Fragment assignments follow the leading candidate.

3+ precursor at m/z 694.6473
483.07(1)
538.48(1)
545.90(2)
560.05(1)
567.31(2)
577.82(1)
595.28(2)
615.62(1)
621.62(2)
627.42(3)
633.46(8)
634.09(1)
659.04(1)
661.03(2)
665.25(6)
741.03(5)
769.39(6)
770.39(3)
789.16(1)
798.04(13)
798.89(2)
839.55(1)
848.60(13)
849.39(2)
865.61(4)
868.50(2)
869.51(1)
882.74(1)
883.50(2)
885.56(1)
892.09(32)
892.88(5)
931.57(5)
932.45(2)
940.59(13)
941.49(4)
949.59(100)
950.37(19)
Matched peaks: 633.46 is y15 3+, 661.03 is y10 2+, 741.03 is y11 2+, 798.04 is y12 2+, 848.60 is y13 2+, 892.09 is y14 2+, 940.59 is y15-H2O 2+, 949.59 is y15 2+
Possible identities:
1) ALDSTNC(+57.02)TEHEKELFC(+57.02)K 99%
Mods: carbamidomethylation on C7 and carbamidomethylation on C16; Formula: C86H136N24O32S2; Error: +0.3 ppm; Intensity explained: 69%; Backbone bonds with an ion: 6 of 16; From protein: Muscle LIM protein 1 (Mlp60A, P53777); Position in protein: 44-60; Observed mass: 2080.920 Da

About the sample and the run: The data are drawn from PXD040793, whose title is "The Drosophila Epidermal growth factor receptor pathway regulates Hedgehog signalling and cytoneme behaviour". Organism of origin: Drosophila melanogaster. Sample details: material: whole larvae; genotype: act-Gal4, Gal80ts > UAS-Ihog-RFP; treatment: RFP-Trap pull-down of Ihog-RFP; time: 18 h transgene expression; extract: RFP-Trap immunoprecipitate. Enzymatic digestion was performed using trypsin. Run on LTQ Orbitrap Velos, fragmented with CID. Fragment masses are of low resolution, good to about 0.5 m/z.